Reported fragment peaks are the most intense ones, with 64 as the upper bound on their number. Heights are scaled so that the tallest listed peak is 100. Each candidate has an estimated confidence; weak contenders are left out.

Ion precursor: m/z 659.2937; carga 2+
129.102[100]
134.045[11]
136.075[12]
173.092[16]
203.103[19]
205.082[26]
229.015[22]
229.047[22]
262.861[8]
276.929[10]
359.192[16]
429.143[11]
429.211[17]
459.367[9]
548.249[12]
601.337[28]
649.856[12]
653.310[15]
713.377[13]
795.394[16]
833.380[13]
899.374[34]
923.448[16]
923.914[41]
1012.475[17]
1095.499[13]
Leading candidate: KEGNPEEDLTAD - 90%
Modified residues: none; Formula: C53H84N14O25; Precursor mass error: -0.3 ppm; Backbone bonds with an ion: 5 of 11; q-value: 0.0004; Source protein: Macrophage-capping protein (CAPG, P40121); Location: 231-242; Taxon: Homo sapiens; Order taken from the database: K1-N4, P5-D8
Fragment matches:
134.045  y1
205.082  y2
429.211  b4
548.249  b10-18^2+
899.374  b8
1012.475  b9
1095.499  b10-18

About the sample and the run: The biological source of the sample is Homo sapiens. Recorded for this sample: material: frontal cortex; clinical group: Alzheimer's disease. Protein digestion was performed with Lys-N. Note that the data were acquired on Orbitrap Eclipse with HCD fragmentation.